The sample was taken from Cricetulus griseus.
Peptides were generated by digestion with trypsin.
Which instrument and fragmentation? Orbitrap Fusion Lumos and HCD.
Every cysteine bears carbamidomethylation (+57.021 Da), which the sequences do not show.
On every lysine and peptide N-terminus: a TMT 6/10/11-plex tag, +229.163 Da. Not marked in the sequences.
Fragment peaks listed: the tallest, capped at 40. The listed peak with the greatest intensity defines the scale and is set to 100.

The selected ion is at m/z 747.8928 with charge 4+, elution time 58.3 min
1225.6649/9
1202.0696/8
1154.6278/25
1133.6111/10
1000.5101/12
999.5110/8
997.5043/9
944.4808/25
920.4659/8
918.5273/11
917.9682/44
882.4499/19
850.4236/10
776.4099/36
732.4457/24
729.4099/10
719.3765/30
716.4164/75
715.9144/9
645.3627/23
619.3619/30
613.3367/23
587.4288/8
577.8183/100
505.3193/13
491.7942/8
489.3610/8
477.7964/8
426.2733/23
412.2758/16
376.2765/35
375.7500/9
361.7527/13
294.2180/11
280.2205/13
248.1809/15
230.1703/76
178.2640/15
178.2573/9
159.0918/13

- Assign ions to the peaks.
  [(376.2765, "y1"), (505.3193, "y2"), (619.3619, "y3"), (732.4457, "y4"), (918.5273, "y5"), (1133.6111, "y7"), (645.3627, "y8++"), (776.4099, "y10++"), (882.4499, "y12++"), (917.9682, "y13++"), (587.4288, "b1"), (294.2180, "b1++"), (375.7500, "b2++"), (426.2733, "b3++"), (491.7942, "b4++"), (1154.6278, "b6"), (577.8183, "b6++"), (1225.6649, "b7"), (613.3367, "b7++"), (719.3765, "b9++"), (850.4236, "b11++"), (159.0918, "imm. W"), (230.1703, "tag ion")]

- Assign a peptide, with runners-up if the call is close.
  KYTMGDAPDFDRSQWLNEK [0.99]

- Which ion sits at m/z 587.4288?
  m/z 587.4288 is identified as b1, representing the first residue (K), charge 1+.

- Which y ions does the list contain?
  y1, y2, y3, y4, y5, y7, y8, y10, y12 and y13.

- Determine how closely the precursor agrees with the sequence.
  Against the calculated m/z of 747.8928, the error is 0.0 ppm.

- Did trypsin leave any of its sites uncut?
  Cleavage was missed after K1 and R12, for a total of 2.